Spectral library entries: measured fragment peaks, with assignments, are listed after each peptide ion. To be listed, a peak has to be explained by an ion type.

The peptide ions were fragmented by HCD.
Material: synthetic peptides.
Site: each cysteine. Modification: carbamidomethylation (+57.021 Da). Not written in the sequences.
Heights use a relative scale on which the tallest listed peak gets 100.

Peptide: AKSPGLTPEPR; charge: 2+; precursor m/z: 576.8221
171.113	2	internal GL
175.119	1	y1
182.130	3	b2-H2O
183.113	2	b2-NH3
185.092	2	internal SP
200.139	54	b2
268.164	1	internal PGL
269.161	12	b3-H2O
270.144	2	b3-NH3
272.172	31	y2
287.171	34	b3
355.198	2	internal SPGL
369.213	1	internal PGLT
384.223	1	b4
433.740	24	y8++
468.251	7	y9-H2O++
477.256	40	y9++
498.267	14	y4
536.321	1	b6-H2O
541.304	5	y10++
554.332	3	b6
567.819	27	precursor-H2O++
595.308	2	internal PGLTPE
599.314	15	y5
637.367	2	b7-H2O
655.374	4	b7
712.400	4	y6
769.420	8	y7
866.472	100	y8
881.471	16	b9
935.491	9	y9-H2O
953.504	66	y9
ID confidence: 0.99

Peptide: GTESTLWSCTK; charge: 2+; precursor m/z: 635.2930
102.055	49	immonium E
129.102	25	y1-H2O
130.086	11	y1-NH3
131.081	25	a2
141.066	51	b2-H2O
147.113	18	y1
159.076	36	b2
159.091	21	immonium W
248.069	8	internal SC
248.160	32	y2
270.108	31	b3-H2O
288.120	24	b3
357.141	7	b4-H2O
390.178	10	y3-H2O
408.192	47	y3
495.224	100	y4
571.272	10	b6-H2O
663.284	9	y5-H2O
681.301	91	y5
794.384	39	y6
982.466	31	y8
1111.509	9	y9
ID confidence: 0.99

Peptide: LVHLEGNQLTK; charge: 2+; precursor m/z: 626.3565
110.071	4	immonium H
129.103	2	y1-H2O
147.113	3	y1
185.165	5	a2
213.160	2	b2
223.155	1	internal HL-CO
248.160	6	y2
251.151	4	internal HL
332.208	2	b3-H2O
350.219	21	b3
361.245	1	y3
435.308	1	a4
446.240	1	b8++
463.303	7	b4
511.274	3	y9-H2O++
511.768	2	y9-NH3++
520.280	100	y9++
569.814	8	y10++
592.346	5	b5
660.367	9	y6
763.415	1	b7
771.405	2	y7-H2O
789.410	18	y7
891.468	4	b8
902.494	22	y8
1004.548	4	b9
1039.556	8	y9
1105.600	2	b10
ID confidence: 0.99